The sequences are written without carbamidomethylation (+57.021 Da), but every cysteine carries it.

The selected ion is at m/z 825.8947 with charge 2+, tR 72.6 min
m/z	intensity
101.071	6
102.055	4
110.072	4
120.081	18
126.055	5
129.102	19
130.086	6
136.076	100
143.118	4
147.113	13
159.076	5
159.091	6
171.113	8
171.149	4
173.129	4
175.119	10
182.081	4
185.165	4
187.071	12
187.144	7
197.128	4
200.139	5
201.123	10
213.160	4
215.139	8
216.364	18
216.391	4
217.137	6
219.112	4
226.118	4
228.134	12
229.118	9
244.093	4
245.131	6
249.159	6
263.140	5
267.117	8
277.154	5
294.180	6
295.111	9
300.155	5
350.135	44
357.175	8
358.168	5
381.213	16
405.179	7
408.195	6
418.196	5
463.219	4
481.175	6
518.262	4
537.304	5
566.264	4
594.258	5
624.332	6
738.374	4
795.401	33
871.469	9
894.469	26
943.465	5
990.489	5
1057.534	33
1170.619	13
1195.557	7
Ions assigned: y1 +K 147.113, y2 +F 294.180, y3 +S 381.213, y5 +GV 537.304, y6 +S 624.332, y7 +N 738.374, y8 +G 795.401, y9 +V 894.469, y10 +Y 1057.534, y11 +L 1170.619, b2 +GE 187.071, b3 +Y 350.135, b4 +M 481.175, b5 +L 594.258, y1-H2O 129.102, y1-NH3 130.086, y2-NH3 277.154, a2 159.076, a5 566.264, internal ML-CO 217.137, internal ML 245.131, internal YV 263.140, internal YM-CO 267.117, internal YM 295.111, internal YML 408.195, Imm-E 102.055, Imm-F 120.081, Imm-Y 136.076
Candidate sequences:
1. GEYMLYVGNSGVSFK 99%
Calculated monoisotopic mass: 1649.7759 Da | Precursor error: -0.7 ppm | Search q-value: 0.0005 | Taxon: Mus musculus

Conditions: The study's record names Homo sapiens and Mus musculus. Proteolytic enzyme: trypsin. Fragmentation | HCD.